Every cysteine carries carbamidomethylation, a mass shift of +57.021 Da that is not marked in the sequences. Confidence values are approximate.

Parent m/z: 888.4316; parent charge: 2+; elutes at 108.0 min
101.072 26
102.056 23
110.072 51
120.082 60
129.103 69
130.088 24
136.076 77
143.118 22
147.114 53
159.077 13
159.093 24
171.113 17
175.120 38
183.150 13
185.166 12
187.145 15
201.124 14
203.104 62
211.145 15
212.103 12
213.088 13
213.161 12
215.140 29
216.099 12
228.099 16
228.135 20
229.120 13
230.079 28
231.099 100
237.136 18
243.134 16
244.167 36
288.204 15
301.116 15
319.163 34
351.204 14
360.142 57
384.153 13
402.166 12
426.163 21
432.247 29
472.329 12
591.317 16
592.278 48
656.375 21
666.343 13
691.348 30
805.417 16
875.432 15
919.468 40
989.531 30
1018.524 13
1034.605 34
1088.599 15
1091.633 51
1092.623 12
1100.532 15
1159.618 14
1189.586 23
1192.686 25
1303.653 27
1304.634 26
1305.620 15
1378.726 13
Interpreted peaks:
mz,ion
147.114,y_1
319.163,y_3
432.247,y_4
592.278,y_5
691.348,y_6
919.468,y_8
1018.524,y_9
1189.586,y_11
231.099,b_2
360.142,b_3
129.103,y_1-H2O
130.088,y_1-NH3
213.088,b_2-H2O
203.104,a_2
102.056,imm E
Best hit: TEELNGNVDIVCIGDK
Chance of being right: 0.99
Molecular formula: C73H122N20O29S; Calculated mass: 1774.8407 Da; Intensity explained: 37%; Bond coverage: 10 of 15; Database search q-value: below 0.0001; Measured neutral mass: 1774.849 Da; Order taken from the database: T1-E2, L4-N5, G6-N7, D9-I10, G14-D15

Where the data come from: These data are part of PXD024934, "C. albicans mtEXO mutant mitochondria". In terms of species, the sample is from Candida albicans. Experimental condition: material: isolated mitochondria; extract: FASP trypsin digest. Cleavage enzyme: trypsin. The spectra come from LTQ Orbitrap Elite, and fragmentation was by HCD.